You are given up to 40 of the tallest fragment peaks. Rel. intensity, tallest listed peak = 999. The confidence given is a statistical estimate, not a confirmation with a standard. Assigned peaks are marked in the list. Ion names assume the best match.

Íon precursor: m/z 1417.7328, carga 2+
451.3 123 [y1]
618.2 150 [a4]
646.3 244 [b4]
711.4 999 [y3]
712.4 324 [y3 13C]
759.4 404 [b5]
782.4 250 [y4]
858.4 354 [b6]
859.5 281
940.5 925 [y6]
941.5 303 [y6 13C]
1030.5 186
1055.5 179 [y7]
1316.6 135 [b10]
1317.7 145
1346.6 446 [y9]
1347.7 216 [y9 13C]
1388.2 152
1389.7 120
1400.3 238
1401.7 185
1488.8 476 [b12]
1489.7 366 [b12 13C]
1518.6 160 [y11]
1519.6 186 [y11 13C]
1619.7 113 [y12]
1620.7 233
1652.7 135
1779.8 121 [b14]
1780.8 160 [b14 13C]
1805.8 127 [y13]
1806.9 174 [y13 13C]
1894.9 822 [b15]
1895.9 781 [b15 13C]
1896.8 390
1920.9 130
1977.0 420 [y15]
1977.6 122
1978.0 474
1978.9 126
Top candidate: [TMTpro]-GQGVLVGNWTGDYQDGTAPYK[TMTpro]
P(correct): 99%
Modifications: a TMTpro tag on the N-terminus and a TMTpro tag on K21
Elemental formula: C115[13C]14H194N28[15N]4O39
Calculated monoisotopic mass: 2833.4532 Da
Error: -0.8 ppm
Explained intensity: 75%
Bond coverage: 12 of 20
Residues whose order the peaks leave open: G1-V4, G7-N8, G11-D12, Y13-Q14, G16-T17, P19-Y20

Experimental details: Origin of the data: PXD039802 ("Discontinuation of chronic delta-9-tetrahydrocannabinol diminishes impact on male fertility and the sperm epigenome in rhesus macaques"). Organism: Macaca mulatta. Conditions of this sample: run type: fraction series; material: seminal fluid; mixed conditions: pre-THC, moderate THC, heavy THC and post-discontinuation samples plus pooled reference. Enzyme: trypsin. The experiment used Orbitrap Fusion as its mass spectrometer. Expect fragment mass errors of up to 0.5 m/z.